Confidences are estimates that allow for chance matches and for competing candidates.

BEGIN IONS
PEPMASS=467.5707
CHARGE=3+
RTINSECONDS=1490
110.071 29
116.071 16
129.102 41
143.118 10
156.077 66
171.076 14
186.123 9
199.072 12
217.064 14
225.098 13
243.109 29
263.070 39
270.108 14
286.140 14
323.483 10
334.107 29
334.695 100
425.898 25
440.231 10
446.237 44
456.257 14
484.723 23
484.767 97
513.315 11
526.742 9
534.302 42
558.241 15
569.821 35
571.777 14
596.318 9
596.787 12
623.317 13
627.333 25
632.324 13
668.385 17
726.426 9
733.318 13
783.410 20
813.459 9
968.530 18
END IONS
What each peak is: 110.071: immonium H, 156.077: y1, 186.123: internal GK, 199.072: b2-CH4SO, 225.098: y2-H2O, 243.109: y2, 263.070: b2, 270.108: b3-CH4SO, 286.140: internal DAV, 334.107: b3, 334.695: y6²⁺, 446.237: p-CH4SO³⁺, 456.257: y8²⁺, 484.767: y9²⁺, 534.302: y10²⁺, 569.821: y11²⁺, 623.317: b12²⁺, 627.333: y12²⁺, 668.385: y6, 733.318: b7, 783.410: y7, 968.530: y9
Sequence: M[+15.9949]DAVGKDGRVISH
P(correct): 0.99
Modified residues: oxidation on M1; Calculated mass: 1399.6878 Da; Share of listed intensity explained: 72%; Protein: Carbamoyl-phosphate synthase [ammonia], mitochondrial (CPS1, P31327); Location: 1178-1190

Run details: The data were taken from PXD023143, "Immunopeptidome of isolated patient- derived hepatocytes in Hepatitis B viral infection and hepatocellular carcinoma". The sample under study is from Homo sapiens. Experimental condition: extract: HLA-I bound peptides (immunoprecipitation). These peptides were analyzed without prior protease digestion. Recorded with HCD fragmentation (instrument: Orbitrap Fusion Lumos).